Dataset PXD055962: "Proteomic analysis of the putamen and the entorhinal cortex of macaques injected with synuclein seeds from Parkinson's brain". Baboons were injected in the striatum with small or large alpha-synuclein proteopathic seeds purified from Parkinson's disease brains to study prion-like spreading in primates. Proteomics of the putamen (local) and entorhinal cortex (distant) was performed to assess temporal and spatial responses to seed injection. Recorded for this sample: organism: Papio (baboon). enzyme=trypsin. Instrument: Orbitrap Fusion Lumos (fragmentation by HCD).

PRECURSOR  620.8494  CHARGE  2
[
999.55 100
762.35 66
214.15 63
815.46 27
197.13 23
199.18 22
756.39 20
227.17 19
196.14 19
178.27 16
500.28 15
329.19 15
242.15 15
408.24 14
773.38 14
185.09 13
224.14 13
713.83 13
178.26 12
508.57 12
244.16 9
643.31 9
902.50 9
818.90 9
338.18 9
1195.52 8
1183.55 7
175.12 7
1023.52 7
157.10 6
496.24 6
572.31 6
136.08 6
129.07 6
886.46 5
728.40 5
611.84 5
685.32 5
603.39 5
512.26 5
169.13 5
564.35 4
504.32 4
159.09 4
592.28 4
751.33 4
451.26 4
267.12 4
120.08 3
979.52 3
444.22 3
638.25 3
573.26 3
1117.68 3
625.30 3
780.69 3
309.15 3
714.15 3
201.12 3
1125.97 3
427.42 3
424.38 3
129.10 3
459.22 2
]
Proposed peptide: QIPSPDVFLPK [0.99]
PTMs: none; Elemental formula: C59H93N13O16; Bonds covered: 6 of 10; From protein: Calcium-transporting ATPase (ATP2B4, A0A096MW85); Location: 489-499; Measured neutral mass: 1239.684 Da
Fragment matches: 999.55 y9 | 214.15 a2 | 815.46 y7 | 500.28 y9++ | 242.15 b2 | 408.24 y7++ | 224.14 b2-H2O | 244.16 y2 | 643.31 internal-PSPDVF | 902.50 y8 | 496.24 internal-PSPDV | 572.31 internal-PDVFL | 611.84 parent-H2O++ | 603.39 y5 | 504.32 y4 | 120.08 F immonium | 979.52 b9-H2O | 129.10 y1-H2O | 459.22 internal-PDVF
Probable second peptide in the scan: LLLPGWC(+57.02)HLTVEDGPR, 3+, precursor 621.66. Ions: 175.12 y1 | 227.17 b2 | 329.19 y3 | 444.22 y4 | 573.26 y5 | 773.38 y7 | 886.46 y8 | 1023.52 y9 | 1183.55 y10